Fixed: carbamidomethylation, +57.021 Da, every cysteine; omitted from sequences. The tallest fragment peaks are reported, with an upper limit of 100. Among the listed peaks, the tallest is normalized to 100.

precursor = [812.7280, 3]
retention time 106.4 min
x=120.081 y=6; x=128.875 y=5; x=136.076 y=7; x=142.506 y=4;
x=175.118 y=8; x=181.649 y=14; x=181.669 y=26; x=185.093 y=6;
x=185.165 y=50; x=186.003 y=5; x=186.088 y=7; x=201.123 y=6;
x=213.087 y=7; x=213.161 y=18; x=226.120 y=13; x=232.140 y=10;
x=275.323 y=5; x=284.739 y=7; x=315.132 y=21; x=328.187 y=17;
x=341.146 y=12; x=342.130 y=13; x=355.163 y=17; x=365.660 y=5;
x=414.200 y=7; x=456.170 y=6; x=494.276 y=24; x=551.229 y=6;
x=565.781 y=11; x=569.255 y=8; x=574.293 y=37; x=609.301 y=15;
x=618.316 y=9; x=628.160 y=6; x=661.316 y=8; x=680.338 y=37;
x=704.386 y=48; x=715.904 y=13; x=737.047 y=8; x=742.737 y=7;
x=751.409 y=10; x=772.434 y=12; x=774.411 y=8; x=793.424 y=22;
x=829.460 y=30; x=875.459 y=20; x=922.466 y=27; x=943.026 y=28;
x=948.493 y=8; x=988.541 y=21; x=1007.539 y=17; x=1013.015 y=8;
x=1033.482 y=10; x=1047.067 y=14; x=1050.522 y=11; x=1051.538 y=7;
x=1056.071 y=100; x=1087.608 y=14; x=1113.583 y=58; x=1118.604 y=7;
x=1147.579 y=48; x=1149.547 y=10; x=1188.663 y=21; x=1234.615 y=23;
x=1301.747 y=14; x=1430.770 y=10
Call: ANEVGVDEFAGLSPQELADYVGR
Confidence: very high, 99%
Runners-up: none close
Modified residues: none
Calculated monoisotopic mass: 2435.1605 Da
Cleavages seen: 13 of 22
From protein: Mycothiol-dependent maleylpyruvate isomerase metal-binding domain-containing protein (Rv2036, O53480)
Position in protein: 76-98
Protein's organism: Mycobacterium tuberculosis
Peak labels: 120.081 = imm(F); 136.076 = imm(Y); 175.118 = y1; 186.088 = b2; 232.140 = y2; 315.132 = b3; 355.163 = PQE internal; 414.200 = b4; 494.276 = y4; 565.781 = y10-NH3++; 574.293 = y10++; 609.301 = y5; 680.338 = y6; 793.424 = y7; 922.466 = y8; 1050.522 = y9; 1147.579 = y10; 1234.615 = y11

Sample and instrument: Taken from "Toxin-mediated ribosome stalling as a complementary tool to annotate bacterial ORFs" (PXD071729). Source organism: Mycobacterium tuberculosis H37Rv. Proteolysis was carried out with trypsin. Instrument = Orbitrap Eclipse.